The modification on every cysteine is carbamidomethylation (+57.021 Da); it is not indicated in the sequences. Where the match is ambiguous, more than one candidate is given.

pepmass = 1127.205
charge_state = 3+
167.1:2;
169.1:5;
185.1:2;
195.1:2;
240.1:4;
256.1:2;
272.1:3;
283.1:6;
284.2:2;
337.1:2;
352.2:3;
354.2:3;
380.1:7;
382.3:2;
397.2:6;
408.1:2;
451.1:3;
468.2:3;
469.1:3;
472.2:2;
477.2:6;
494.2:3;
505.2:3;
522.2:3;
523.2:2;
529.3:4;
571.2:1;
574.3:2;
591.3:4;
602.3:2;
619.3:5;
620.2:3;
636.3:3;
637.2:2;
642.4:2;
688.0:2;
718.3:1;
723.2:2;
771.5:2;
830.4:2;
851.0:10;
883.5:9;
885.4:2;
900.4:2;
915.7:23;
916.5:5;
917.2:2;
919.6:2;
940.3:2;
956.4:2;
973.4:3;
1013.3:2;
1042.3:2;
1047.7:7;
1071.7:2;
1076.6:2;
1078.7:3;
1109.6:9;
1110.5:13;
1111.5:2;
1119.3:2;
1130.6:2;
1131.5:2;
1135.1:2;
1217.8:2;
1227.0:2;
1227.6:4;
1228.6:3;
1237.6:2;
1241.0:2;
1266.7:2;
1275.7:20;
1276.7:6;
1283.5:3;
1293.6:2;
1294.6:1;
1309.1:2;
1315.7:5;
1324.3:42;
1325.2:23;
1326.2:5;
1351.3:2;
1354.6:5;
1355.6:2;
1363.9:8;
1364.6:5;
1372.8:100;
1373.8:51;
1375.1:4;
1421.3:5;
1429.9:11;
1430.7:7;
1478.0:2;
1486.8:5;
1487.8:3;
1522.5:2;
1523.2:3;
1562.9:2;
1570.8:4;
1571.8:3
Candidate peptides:
- PAAPANNPPPPSLMSTTQSR[+10.0083]PPWMNSGPSESR[+10.0083] (prob. 99%)
Modified residues: a heavy SILAC label on R20 and a heavy SILAC label on R32
Chemical formula: C131[13C]12H223N35[15N]8O47S2
Monoisotopic mass: 3378.5988 Da
Intensity explained: 51%
Protein: Splicing factor 1 (SF1, Q15637)
Location: 346-377
Precursor neutral mass: 3378.593 Da
Assignments:
b2	169.1
b3	240.1
y2	272.1
b4	337.1
b5	408.1
b6-NH3	505.2
b6	522.2
b7-NH3	619.3
b7-NH3 13C	620.2
b7	636.3
y23 3+	851.0
y24 3+	883.5
y25 3+	915.7
y19 2+	1078.7
b22 2+	1110.5
y20 2+	1135.1
y23 2+	1275.7
y24 2+	1324.3
y12	1354.6
y25-H2O 2+	1363.9
y25 2+	1372.8
y26 2+	1429.9
y27 2+	1486.8
y28 2+	1522.5
y29 2+	1570.8

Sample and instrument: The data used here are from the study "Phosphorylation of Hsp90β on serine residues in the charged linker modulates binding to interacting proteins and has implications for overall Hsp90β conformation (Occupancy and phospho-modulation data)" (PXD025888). Sample origin: Homo sapiens. Instrument for these spectra: Orbitrap Fusion. Fragment m/z values are accurate only to about 0.5.